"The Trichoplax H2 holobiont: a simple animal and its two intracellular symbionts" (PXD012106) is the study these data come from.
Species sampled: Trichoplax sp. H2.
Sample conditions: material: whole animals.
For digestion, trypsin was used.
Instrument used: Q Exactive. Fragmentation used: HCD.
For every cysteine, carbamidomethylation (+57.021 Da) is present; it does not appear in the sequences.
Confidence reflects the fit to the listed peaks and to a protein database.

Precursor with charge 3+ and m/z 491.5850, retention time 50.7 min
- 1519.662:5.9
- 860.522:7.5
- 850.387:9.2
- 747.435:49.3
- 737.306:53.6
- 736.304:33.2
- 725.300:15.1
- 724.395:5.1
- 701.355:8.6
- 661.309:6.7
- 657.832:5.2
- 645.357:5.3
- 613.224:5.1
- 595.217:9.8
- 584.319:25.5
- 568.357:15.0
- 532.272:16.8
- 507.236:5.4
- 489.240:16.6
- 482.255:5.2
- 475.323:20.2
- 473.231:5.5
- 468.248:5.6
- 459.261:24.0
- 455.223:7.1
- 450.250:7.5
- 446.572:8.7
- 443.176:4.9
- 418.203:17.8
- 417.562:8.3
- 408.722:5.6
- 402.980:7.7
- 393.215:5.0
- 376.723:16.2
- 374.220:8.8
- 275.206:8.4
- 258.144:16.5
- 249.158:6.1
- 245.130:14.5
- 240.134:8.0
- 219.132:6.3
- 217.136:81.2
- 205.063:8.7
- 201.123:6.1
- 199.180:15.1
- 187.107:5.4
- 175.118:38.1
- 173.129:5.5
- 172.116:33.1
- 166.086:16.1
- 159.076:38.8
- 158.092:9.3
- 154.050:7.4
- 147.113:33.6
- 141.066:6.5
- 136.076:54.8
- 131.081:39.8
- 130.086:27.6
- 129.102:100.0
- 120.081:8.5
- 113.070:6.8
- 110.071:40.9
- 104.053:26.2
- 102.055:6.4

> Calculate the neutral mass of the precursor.
1471.733 Da, from (m/z − 1.00728) × 3.

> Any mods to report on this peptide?
Yes, the peptide is modified: oxidation on M3.

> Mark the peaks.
[(104.053, "imm. M"), (129.102, "y1-H2O"), (130.086, "y1-NH3"), (131.081, "a2"), (136.076, "imm. Y"), (141.066, "b2-H2O"), (147.113, "y1"), (159.076, "b2"), (240.134, "int. IGS-H2O"), (258.144, "int. IGS"), (275.206, "y2"), (374.220, "y7++"), (475.323, "y4"), (584.319, "y11++"), (595.217, "b6-H2O"), (613.224, "b6"), (657.832, "y12++"), (701.355, "y13++"), (747.435, "y7"), (860.522, "y8")]

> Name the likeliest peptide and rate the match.
1) ASM(+15.99)GSYIGSQTVKK	secure, 99%

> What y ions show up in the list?
y1, y2, y4, y7, y8, y11, y12 and y13.

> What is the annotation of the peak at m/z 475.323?
The ion at m/z 475.323 is y4, corresponding to the last 4 residues (TVKK), charge 1+.

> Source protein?
Proteasome subunit beta (TRIADDRAFT_55706, B3RVM5, Trichoplax adhaerens), residues 93 to 106.